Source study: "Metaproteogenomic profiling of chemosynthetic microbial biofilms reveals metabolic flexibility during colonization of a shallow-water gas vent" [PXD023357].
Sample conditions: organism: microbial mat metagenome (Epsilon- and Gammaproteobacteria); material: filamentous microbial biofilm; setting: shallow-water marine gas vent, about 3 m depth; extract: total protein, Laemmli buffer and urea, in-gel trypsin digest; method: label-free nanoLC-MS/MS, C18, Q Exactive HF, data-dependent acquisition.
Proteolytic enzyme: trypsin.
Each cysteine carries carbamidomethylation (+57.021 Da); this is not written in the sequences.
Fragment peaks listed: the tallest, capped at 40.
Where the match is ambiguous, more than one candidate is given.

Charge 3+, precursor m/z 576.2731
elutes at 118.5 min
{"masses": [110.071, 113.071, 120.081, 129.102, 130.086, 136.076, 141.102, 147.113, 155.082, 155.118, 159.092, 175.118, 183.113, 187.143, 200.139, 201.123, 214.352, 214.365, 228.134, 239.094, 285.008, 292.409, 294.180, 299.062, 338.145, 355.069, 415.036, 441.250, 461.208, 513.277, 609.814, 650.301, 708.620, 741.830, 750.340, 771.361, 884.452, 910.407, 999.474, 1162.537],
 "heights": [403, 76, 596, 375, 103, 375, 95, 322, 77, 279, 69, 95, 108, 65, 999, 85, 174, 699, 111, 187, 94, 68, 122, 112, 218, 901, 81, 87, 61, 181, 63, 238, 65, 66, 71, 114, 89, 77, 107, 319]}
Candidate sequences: unknown